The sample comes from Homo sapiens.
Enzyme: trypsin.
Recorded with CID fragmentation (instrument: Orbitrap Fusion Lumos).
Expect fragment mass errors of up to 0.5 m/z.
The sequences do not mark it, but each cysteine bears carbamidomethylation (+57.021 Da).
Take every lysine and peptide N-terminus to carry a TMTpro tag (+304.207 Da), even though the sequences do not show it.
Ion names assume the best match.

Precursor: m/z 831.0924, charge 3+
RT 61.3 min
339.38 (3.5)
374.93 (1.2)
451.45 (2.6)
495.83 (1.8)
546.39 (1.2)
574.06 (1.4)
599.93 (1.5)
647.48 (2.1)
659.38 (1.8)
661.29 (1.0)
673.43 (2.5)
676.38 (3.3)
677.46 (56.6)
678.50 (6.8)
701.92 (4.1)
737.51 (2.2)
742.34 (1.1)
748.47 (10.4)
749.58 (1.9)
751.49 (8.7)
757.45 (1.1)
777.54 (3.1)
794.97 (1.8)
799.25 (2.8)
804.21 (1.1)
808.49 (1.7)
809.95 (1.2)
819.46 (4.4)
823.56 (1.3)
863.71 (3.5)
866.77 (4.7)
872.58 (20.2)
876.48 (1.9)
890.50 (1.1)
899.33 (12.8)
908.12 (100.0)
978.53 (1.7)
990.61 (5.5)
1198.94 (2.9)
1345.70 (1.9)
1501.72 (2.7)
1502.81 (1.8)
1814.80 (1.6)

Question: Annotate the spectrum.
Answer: {"y1 +K": 451.45, "y3 +PE": 677.46, "y3++": 339.38, "y4 +A": 748.47, "y6 +NQ": 990.61, "y9++ +M[Oxidation]GV": 647.48, "b3 +GAL": 546.39, "b7": 978.53, "b10 +GYM[Oxidation]": 1345.70, "b10++": 673.43, "b11++ +G": 701.92, "b12 +V": 1501.72, "b12++": 751.49, "b14++ +NQ": 872.58, "b15++ +A": 908.12, "b15-H2O++ or b15-NH3++": 899.33, "y3 13C": 678.50, "y4 13C": 749.58, "b12 13C": 1502.81}

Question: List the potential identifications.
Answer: {"GALDTTDGYM[Oxidation]GVNQAPEK": "very high"}

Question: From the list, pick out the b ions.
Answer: b3, b7, b10, b11, b12, b14 and b15.